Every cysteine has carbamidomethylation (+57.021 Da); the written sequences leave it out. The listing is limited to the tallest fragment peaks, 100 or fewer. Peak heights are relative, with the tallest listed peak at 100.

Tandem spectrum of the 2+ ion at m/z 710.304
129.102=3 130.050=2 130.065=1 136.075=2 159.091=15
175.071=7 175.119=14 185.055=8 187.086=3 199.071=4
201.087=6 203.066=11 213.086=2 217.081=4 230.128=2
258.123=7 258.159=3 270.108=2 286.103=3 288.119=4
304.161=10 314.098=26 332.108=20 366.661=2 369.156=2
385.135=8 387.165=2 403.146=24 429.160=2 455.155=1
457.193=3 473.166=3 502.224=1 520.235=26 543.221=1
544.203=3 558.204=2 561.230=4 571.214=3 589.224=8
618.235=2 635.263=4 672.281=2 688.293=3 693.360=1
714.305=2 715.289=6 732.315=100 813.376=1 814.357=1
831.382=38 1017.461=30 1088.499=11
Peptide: DSEAWVPDSEER
Chance of being right: 99%
PTMs: none | Chemical formula: C59H86N16O25 | Theoretical neutral mass: 1418.5950 Da | Matched intensity: 93% | Observed mass: 1418.593 Da | Residues the ladder does not order: D1-S2, S9-E10
Ions assigned: 159.091 imm. W; 175.071 a2; 175.119 y1; 185.055 b2-H2O; 199.071 internal SE-H2O; 201.087 internal EA; 203.066 b2; 213.086 internal PD; 217.081 internal SE; 230.128 internal AW-CO; 258.123 internal AW; 270.108 internal SEA-H2O; 288.119 internal SEA; 304.161 y2; 314.098 b3-H2O; 332.108 b3; 366.661 y6 2+; 369.156 internal EAW-H2O; 385.135 b4-H2O; 387.165 internal EAW; 403.146 b4; 429.160 internal PDSE; 502.224 y4-H2O; 520.235 y4; 558.204 internal PDSEE; 561.230 a5; 571.214 b5-H2O; 589.224 b5; 618.235 y5-NH3; 635.263 y5; 688.293 b6; 714.305 y6-H2O; 715.289 y6-NH3; 732.315 y6; 813.376 y7-H2O; 814.357 y7-NH3; 831.382 y7; 1017.461 y8; 1088.499 y9

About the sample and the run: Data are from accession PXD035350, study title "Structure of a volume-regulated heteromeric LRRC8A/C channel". The study's record names Homo sapiens and Mus musculus. The proteins underwent trypsin digestion. MS instrument: Orbitrap Exploris 480.